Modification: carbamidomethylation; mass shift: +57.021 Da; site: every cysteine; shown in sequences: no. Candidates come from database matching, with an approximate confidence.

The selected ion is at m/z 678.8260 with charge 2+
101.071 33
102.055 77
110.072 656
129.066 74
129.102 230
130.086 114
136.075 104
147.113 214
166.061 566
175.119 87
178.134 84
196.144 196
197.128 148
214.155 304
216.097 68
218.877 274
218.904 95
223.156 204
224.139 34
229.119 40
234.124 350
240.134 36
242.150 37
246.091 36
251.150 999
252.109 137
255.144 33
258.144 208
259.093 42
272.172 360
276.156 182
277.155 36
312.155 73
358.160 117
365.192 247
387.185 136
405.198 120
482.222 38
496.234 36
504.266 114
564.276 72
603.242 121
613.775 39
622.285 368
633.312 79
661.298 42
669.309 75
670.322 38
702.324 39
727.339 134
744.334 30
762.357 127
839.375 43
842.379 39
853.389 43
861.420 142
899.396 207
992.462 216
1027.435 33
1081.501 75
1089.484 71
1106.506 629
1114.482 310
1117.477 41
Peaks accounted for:
147.113 y1 +K
276.156 y2 +E
405.198 y3 +E
504.266 y4 +V
633.312 y5 +E
762.357 y6 +E
861.420 y7 +V
992.462 y8 +M
1106.506 y9 +N
622.285 y10 2+ +H
251.150 b2 +IH
365.192 b3 +N
496.234 b4 +M
853.389 b7 +VEE
1081.501 b9 +VE
129.102 y1-H2O
130.086 y1-NH3
258.144 y2-H2O
387.185 y3-H2O
744.334 y6-H2O
1089.484 y9-NH3
613.775 y10-NH3 2+
223.156 a2
670.322 parent-NH3 2+
229.119 int VE
246.091 int NM
252.109 int HN
259.093 int EE
358.160 int VEE
482.222 int HNMV
102.055 immonium E
110.072 immonium H
Peptide: IHNMVEEVEEK
Confidence in the match: 0.99
Other contenders: none found
Formula: C57H93N15O21S
Precursor error: -1.2 ppm
Order not shown by the fragments: none

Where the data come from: The origin of the sample is Drosophila melanogaster. Sample details: material: flight muscle. The proteins underwent trypsin digestion. Instrument and fragmentation method: Q Exactive HF, HCD.